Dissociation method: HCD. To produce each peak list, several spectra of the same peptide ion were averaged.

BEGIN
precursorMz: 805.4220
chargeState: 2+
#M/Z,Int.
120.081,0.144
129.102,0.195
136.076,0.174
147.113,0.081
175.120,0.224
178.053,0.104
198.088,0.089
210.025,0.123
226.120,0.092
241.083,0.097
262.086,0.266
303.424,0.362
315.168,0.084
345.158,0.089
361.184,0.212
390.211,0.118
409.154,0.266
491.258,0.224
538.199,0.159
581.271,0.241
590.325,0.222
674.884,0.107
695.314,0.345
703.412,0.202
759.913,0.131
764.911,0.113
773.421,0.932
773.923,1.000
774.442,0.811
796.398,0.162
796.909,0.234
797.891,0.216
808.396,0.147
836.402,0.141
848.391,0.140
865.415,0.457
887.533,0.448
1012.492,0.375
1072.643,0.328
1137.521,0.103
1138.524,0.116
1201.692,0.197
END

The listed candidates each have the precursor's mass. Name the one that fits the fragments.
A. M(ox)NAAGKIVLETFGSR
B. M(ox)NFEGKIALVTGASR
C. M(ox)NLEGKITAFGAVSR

B
Number of matched b and y ions: 3 for A, 14 for B and 3 for C.

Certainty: very strong, 99%
Peak annotations:
| m/z | ion |
|---|---|
| 120.081 | imm. F |
| 175.120 | y1 |
| 198.088 | b2-CH4SO |
| 262.086 | b2 |
| 315.168 | EGK internal |
| 345.158 | b3-CH4SO |
| 390.211 | y4 |
| 409.154 | b3 |
| 491.258 | y5 |
| 538.199 | b4 |
| 590.325 | y6 |
| 674.884 | y13^2+ |
| 703.412 | y7 |
| 773.421 | parent-CH4SO^2+ |
| 773.923 | parent-CH4SO^2+ 13C |
| 774.442 | y8 |
| 796.909 | parent-NH3^2+ |
| 808.396 | a7 |
| 836.402 | b7 |
| 887.533 | y9 |
| 1072.643 | y11 |
| 1201.692 | y12 |